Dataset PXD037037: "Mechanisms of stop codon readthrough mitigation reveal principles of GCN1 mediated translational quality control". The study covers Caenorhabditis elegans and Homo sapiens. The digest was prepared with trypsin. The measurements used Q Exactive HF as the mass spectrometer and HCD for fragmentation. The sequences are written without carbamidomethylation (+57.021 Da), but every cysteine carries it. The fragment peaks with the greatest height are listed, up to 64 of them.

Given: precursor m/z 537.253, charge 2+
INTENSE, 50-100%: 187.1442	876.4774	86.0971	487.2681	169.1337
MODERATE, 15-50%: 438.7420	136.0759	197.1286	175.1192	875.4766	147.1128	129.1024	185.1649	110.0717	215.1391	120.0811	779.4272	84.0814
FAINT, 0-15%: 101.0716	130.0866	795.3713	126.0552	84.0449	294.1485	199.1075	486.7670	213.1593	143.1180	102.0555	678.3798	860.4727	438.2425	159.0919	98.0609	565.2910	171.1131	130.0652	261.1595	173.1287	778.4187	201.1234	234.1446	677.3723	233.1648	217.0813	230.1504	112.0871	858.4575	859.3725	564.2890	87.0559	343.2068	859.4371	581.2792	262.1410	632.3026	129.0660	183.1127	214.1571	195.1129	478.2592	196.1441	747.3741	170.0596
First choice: TLYDTWM(+15.99)K, confident
Modified residues: oxidation on M7
Chemical formula: C49H72N10O15S
Matched intensity: 38%
Cleavages seen: 4 of 7
Organism: Caenorhabditis elegans
Observed mass: 1072.491 Da
Order not fixed by the main ion series: T1-L2, Y3-D4, T5-W6
Peak labels:
- 84.0814: imm K-NH3
- 86.0971: imm L/I
- 129.1024: y1-H2O+
- 130.0866: y1-NH3+
- 136.0759: imm Y
- 147.1128: y1+
- 159.0919: imm W
- 187.1442: a2+
- 197.1286: b2-H2O+
- 215.1391: b2+
- 230.1504: y2-CH4SO+
- 294.1485: y2+
- 581.2792: y4+
- 632.3026: y5-CH4SO+
- 795.3713: y6-CH4SO+
- 859.3725: y6+